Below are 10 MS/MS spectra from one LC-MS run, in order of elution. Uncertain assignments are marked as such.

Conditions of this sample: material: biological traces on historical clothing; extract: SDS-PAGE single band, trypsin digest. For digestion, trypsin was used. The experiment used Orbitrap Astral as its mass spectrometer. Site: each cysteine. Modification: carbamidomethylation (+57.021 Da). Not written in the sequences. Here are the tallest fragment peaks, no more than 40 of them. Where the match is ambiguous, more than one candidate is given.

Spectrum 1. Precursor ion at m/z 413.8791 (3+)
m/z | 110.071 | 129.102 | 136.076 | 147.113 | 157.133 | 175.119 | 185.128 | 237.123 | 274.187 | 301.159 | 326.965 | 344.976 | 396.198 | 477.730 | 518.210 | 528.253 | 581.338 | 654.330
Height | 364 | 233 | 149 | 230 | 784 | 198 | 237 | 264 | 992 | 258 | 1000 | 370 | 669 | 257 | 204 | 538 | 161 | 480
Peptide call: ALTYHGAHDVR, 99%
Mods: none; Monoisotopic mass: 1238.6156 Da; Error: -0.1 ppm
Fragment assignments:
y1: 175.12
y2: 274.19
y6: 654.33
y7^2+: 396.20
y8^2+: 477.73
y9^2+: 528.25
b2: 185.13
a2: 157.13
immonium H: 110.07
immonium Y: 136.08

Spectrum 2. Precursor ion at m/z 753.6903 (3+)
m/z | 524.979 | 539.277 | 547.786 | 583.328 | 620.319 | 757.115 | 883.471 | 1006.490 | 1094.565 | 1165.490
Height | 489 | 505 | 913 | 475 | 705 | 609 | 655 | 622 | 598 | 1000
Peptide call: TM(ox)NPDREYAAPNGGSVTLHGR, 60%
Fragment assignments:
y5: 583.33
y9: 883.47
y11: 1094.57
y11^2+: 547.79
b10: 1165.49
y11-NH3^2+: 539.28

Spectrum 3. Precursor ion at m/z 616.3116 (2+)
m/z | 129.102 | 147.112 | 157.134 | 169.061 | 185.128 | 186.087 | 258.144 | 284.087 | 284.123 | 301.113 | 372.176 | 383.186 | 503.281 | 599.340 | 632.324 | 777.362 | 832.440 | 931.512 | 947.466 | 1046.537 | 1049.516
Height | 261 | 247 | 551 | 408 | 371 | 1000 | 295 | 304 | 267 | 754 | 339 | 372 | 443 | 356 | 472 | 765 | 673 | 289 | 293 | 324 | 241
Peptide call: GQDVSIELNEK, 99%
Mods: none; Monoisotopic mass: 1230.6092 Da; Error: -0.4 ppm
Fragment assignments:
y1: 147.11
y4: 503.28
y5: 632.32
y7: 832.44
y8: 931.51
y9: 1046.54
b2: 186.09
b3: 301.11
y1-H2O: 129.10
y2-H2O: 258.14
b2-NH3: 169.06
b3-NH3: 284.09

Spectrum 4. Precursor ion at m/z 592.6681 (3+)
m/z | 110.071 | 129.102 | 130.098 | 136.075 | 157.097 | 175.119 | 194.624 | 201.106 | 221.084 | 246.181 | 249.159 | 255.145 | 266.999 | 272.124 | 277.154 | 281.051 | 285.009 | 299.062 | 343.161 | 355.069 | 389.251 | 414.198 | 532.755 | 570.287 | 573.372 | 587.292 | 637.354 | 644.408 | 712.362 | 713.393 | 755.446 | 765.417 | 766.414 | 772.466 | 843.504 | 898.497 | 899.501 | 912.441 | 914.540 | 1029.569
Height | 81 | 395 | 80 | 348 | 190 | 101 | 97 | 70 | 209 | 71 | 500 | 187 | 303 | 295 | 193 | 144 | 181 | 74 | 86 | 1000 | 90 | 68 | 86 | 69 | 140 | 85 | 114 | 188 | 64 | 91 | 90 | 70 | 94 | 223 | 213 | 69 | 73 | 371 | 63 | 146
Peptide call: KPGVVTTASGLQYEVVK, 90%
Mods: none; Monoisotopic mass: 1774.9829 Da; Error: -0.2 ppm
Fragment assignments:
y2: 246.18
y5: 637.35
y6: 765.42
b10: 898.50
y1-H2O: 129.10
immonium Y: 136.08
b10 iso1: 899.50

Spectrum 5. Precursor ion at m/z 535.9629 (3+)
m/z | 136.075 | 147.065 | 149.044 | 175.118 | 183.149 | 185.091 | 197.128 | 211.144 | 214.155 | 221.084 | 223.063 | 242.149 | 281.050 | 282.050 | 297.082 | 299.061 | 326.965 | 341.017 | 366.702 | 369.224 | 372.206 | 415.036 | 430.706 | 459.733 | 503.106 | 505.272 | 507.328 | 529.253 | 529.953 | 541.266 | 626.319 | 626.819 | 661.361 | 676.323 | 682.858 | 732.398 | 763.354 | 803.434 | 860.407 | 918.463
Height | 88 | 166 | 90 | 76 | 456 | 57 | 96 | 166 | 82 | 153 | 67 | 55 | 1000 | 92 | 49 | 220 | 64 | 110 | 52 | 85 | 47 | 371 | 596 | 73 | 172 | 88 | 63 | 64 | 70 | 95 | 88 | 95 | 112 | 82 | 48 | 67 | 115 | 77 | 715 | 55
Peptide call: QLIGLYDAAGVSKDR, 90%
Mods: none; Monoisotopic mass: 1604.8522 Da; Error: +9.1 ppm
Fragment assignments:
y1: 175.12
y4: 505.27
y6: 661.36
y7: 732.40
y7^2+: 366.70
y9: 918.46
y9^2+: 459.73
y10^2+: 541.27
y12^2+: 626.32
y13^2+: 682.86
b2: 242.15
b7: 803.43
b5-H2O: 507.33
a2: 214.16
parent-H2O^3+: 529.95
immonium Y: 136.08
y12^2+ iso1: 626.82

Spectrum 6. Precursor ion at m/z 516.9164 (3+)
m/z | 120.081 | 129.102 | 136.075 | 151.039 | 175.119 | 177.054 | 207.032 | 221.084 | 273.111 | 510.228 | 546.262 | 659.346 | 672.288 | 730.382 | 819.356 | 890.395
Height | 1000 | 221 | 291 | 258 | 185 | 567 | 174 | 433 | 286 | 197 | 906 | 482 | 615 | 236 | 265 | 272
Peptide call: HWGAGYFAINEAGR, 90%
Mods: none; Monoisotopic mass: 1547.7270 Da; Error: +0.3 ppm
Fragment assignments:
y1: 175.12
y5: 546.26
y6: 659.35
y7: 730.38
b6: 672.29
b7: 819.36
b8: 890.40
immonium F: 120.08
immonium Y: 136.08

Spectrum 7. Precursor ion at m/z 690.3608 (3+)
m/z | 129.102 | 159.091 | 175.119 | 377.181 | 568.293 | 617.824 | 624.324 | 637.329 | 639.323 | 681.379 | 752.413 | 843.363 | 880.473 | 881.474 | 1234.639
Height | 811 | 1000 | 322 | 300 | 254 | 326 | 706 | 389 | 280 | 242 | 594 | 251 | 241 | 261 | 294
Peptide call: TPHDVTALPAWQALQQHR, 90%
Mods: none; Monoisotopic mass: 2068.0603 Da; Error: +0.2 ppm
Fragment assignments:
y1: 175.12
y4: 568.29
y5: 681.38
y6: 752.41
y7: 880.47
y10: 1234.64
y10^2+: 617.82
y16^3+: 624.32
immonium W: 159.09
y7 iso1: 881.47

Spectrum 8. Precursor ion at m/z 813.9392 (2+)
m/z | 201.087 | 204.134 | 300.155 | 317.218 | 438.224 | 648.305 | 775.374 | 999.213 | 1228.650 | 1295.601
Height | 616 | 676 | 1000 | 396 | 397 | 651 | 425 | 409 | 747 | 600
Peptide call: AEVVGEQLENLQIGK, 90%
Mods: none; Monoisotopic mass: 1625.8625 Da; Error: +0.9 ppm
Fragment assignments:
y2: 204.13
y3: 317.22
y11: 1228.65
b2: 201.09
b3: 300.16

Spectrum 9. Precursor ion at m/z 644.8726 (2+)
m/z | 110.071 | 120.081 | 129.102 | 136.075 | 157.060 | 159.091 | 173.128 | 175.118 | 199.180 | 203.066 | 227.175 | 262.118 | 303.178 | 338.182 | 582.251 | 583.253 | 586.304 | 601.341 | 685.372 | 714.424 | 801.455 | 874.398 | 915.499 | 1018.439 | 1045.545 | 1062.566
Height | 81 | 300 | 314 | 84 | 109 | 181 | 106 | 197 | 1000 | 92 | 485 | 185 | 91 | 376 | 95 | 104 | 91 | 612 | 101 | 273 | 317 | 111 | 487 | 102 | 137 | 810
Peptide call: IIFNSIGQLQR, 99%
Mods: none; Monoisotopic mass: 1287.7299 Da; Error: +0.6 ppm
Fragment assignments:
y1: 175.12
y2: 303.18
y5: 601.34
y6: 714.42
y7: 801.46
y8: 915.50
y9: 1062.57
b2: 227.18
y9-NH3: 1045.55
a2: 199.18
internal FN: 262.12
immonium F: 120.08

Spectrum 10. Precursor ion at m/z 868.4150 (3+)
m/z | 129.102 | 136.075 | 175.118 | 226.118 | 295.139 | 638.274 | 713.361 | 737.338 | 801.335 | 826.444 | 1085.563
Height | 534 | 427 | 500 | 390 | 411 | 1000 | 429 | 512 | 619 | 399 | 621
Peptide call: KPSDWVITGTPQSYEIYGCM(ox)VR, 90%
Mods: oxidation on M20; Monoisotopic mass: 2602.2196 Da; Error: +1.4 ppm
Fragment assignments:
y1: 175.12
y5: 638.27
y6: 801.34
b6: 713.36
b7: 826.44
b10: 1085.56
y6-CH4SO: 737.34
internal PQ: 226.12
immonium Y: 136.08